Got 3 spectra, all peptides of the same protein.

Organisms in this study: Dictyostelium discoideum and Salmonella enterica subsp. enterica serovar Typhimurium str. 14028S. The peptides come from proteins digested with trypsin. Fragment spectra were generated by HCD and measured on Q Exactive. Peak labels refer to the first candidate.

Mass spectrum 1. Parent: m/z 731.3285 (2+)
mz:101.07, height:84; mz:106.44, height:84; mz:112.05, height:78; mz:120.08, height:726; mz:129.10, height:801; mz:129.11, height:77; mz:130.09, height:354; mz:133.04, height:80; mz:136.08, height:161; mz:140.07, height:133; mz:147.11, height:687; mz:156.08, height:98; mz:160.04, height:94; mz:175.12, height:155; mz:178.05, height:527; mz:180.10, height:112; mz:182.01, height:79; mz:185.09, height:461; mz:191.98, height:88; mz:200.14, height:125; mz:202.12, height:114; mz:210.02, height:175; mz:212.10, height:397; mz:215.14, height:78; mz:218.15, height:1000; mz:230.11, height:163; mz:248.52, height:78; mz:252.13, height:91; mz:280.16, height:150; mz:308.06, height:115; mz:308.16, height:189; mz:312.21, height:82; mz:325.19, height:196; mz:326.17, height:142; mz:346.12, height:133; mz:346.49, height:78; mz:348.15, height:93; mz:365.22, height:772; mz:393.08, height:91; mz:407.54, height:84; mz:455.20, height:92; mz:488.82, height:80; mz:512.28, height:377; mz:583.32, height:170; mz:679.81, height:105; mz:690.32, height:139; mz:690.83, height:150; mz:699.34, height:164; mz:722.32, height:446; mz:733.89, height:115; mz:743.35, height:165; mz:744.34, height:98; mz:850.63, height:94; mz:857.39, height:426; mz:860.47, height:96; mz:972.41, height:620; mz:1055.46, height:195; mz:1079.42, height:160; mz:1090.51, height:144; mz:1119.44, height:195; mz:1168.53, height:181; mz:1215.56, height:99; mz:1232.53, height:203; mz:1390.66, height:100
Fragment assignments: 147.11 -> y1 +K | 218.15 -> y2 +A | 365.22 -> y3 +F | 512.28 -> y4 +F | 583.32 -> y5 +A | 743.35 -> y6 +C[Carbamidomethyl] | 857.39 -> y7 +N | 972.41 -> y8 +D | 1119.44 -> y9 +M[Oxidation] | 1232.53 -> y10 +L | 230.11 -> b2 +QT | 129.10 -> y1-H2O | 130.09 -> y1-NH3 | 200.14 -> y2-H2O | 1055.46 -> y9-CH4SO | 1168.53 -> y10-CH4SO | 212.10 -> b2-H2O | 325.19 -> b3-H2O | 326.17 -> b3-NH3 | 1079.42 -> b9-H2O | 101.07 -> a1 | 202.12 -> a2 | 722.32 -> prec-H2O^2+ | 215.14 -> TL internal | 346.12 -> NC[Carbamidomethyl]A internal | 120.08 -> imm(F) | 133.04 -> imm(C(cam))
Proposed peptide: QTLM[Oxidation]DNC[Carbamidomethyl]AFFAK
Match probability: 99%

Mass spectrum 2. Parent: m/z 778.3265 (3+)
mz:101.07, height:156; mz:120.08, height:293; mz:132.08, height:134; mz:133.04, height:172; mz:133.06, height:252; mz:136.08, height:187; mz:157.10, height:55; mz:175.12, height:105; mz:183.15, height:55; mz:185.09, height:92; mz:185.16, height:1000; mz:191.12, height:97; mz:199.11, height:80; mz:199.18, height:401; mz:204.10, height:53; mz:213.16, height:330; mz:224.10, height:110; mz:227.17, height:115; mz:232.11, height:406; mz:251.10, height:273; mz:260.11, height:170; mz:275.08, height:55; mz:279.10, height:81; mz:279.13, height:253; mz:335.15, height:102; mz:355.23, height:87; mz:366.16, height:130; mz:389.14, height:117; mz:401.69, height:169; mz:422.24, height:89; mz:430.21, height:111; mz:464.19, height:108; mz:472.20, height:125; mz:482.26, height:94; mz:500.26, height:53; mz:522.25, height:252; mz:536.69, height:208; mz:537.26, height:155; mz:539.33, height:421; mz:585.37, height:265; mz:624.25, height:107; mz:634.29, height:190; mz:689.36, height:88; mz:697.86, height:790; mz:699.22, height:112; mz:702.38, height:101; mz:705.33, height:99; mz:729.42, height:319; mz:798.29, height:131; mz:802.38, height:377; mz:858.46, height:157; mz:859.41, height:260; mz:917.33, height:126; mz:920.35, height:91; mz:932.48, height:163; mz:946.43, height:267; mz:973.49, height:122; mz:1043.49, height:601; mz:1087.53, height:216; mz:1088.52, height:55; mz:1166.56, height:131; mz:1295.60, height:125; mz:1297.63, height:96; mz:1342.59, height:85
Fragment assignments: 175.12 -> y1 +R | 335.15 -> y2 +C[Carbamidomethyl] | 464.19 -> y3 +E | 634.29 -> y5 +GL | 705.33 -> y6 +A | 802.38 -> y7 +P | 401.69 -> y7^2+ | 859.41 -> y8 +G | 430.21 -> y8^2+ | 946.43 -> y9 +S | 1043.49 -> y10 +P | 522.25 -> y10^2+ | 917.33 -> b7 | 191.12 -> a2 | 699.22 -> PC[Carbamidomethyl]M[Oxidation]M[Oxidation]F internal | 798.29 -> PC[Carbamidomethyl]M[Oxidation]M[Oxidation]FV internal | 120.08 -> imm(F) | 133.04 -> imm(C(cam))
Proposed peptide: FAPC[Carbamidomethyl]M[Oxidation]M[Oxidation]FVNC[Carbamidomethyl]PSGPAGLEC[Carbamidomethyl]R
Match probability: 99%
Further peaks fit a co-eluting peptide: DYPTSGESTPPINDEGSPLVTR, 3+, precursor 778.04. Ions: 279.10 -> b2 | 585.37 -> y5 | 729.42 -> y7 | 973.49 -> y9 | 1087.53 -> y10

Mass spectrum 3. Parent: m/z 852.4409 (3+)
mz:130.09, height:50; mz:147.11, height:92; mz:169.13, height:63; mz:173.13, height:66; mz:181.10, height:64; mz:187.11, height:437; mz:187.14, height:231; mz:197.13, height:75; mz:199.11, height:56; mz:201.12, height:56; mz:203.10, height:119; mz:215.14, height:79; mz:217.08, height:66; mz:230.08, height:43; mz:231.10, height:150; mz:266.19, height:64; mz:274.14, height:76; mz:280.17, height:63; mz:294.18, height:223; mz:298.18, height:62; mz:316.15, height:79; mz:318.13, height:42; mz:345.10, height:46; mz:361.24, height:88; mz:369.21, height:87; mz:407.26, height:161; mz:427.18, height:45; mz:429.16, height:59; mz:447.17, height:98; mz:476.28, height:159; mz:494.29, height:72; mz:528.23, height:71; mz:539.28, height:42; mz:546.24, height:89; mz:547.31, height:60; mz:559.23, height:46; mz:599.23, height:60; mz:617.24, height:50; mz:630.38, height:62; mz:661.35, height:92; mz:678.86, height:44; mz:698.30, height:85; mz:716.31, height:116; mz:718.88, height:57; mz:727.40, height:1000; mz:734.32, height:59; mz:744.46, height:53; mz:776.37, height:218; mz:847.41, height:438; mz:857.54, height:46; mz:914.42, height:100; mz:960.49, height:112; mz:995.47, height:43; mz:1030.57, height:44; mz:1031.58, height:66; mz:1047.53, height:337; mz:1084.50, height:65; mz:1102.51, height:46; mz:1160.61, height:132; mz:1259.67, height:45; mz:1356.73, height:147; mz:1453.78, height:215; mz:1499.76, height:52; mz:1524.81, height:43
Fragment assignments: 147.11 -> y1 +K | 361.24 -> y3 +TI | 547.31 -> y5 +AD | 661.35 -> y6 +N | 776.37 -> y7 +D | 847.41 -> y8 +A | 960.49 -> y9 +L | 1047.53 -> y10 +S | 1160.61 -> y11 +I | 1259.67 -> y12 +V | 1356.73 -> y13 +P | 678.86 -> y13^2+ | 1453.78 -> y14 +P | 727.40 -> y14^2+ | 231.10 -> b2 +TE | 318.13 -> b3 +S | 447.17 -> b4 +E | 546.24 -> b5 +V | 734.32 -> b7 +ST | 130.09 -> y1-NH3 | 718.88 -> y14-NH3^2+ | 429.16 -> b4-H2O | 528.23 -> b5-H2O | 716.31 -> b7-H2O | 203.10 -> a2 | 169.13 -> PV-CO internal | 173.13 -> TV-CO internal | 181.10 -> TP-H2O internal | 187.11 -> VS internal | 187.14 -> TI-CO internal | 197.13 -> PV internal | 199.11 -> TP internal | 201.12 -> TV internal | 215.14 -> TI internal | 217.08 -> ES internal | 230.08 -> DN internal | 280.17 -> PTV-H2O internal | 294.18 -> PPV internal | 298.18 -> PTV internal | 316.15 -> SEV internal | 369.21 -> PTVA internal | 407.26 -> PPVI internal | 494.29 -> PPVIS internal
Proposed peptide: TESEVSTPTVAPPVISLADNADTIK
Match probability: 99%

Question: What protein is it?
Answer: Uncharacterized protein DDB_G0288629 (DDB_G0288629, Q54IN6, Dictyostelium discoideum).

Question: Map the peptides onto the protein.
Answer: TESEVSTPTVAPPVISLADNADTIK (2-26), QTLMDNCAFFAK (45-56), FAPCMMFVNCPSGPAGLECR (181-200).

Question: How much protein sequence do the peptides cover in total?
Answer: They cover 57 of 263 residues (22%).